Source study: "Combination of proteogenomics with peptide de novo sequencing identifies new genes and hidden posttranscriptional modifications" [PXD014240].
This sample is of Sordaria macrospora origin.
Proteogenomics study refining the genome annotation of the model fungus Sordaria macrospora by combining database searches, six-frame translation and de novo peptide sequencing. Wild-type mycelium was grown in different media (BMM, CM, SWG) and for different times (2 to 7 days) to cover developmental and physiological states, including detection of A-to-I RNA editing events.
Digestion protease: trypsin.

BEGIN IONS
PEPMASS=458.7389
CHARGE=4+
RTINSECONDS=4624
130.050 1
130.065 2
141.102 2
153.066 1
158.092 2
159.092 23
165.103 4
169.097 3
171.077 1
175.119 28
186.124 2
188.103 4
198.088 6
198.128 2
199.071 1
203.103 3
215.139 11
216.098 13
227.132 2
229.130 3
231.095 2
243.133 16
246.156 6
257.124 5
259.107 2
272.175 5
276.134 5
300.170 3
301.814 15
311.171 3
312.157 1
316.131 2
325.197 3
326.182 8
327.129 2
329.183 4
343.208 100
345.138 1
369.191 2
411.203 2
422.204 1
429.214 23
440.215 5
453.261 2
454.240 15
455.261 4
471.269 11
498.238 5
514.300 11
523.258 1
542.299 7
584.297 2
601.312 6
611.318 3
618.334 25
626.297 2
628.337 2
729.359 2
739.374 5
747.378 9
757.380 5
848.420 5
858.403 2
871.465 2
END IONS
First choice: IEWLSQLNTEFQPAR
Probability correct: 0.99
Calculated monoisotopic mass: 1830.9264 Da
Bonds covered: 11 of 14
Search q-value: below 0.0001
Source protein: Pyruvate kinase (SMACR_04927, A0A8S8ZME6)
Position in protein: 15-29
Measured neutral mass: 1830.926 Da
Order taken from the database: I1-E2, S5-Q6, L7-N8
Annotation: internal PA-CO = 141.102 | y1-NH3 = 158.092 | immonium W = 159.092 | internal PA = 169.097 | y1 = 175.119 | internal SQ-CO = 188.103 | internal SQ-H2O = 198.088 | internal TE-CO = 203.103 | a2 = 215.139 | internal SQ = 216.098 | y2-NH3 = 229.130 | internal TE = 231.095 | b2 = 243.133 | y2 = 246.156 | internal WL-CO = 272.175 | internal FQ = 276.134 | internal WL = 300.170 | internal LSQ-H2O = 311.171 | internal EW = 316.131 | y3-H2O = 325.197 | y3-NH3 = 326.182 | internal NTE-H2O = 327.129 | internal LSQ = 329.183 | y3 = 343.208 | internal NTE = 345.138 | b3-H2O = 411.203 | b3 = 429.214 | precursor-H2O++++ = 454.240 | y4 = 471.269 | a4 = 514.300 | b4 = 542.299 | y5-NH3 = 601.312 | b5-H2O = 611.318 | y5 = 618.334 | y6-H2O = 729.359 | b6-H2O = 739.374 | y6 = 747.378 | b6 = 757.380 | y7 = 848.420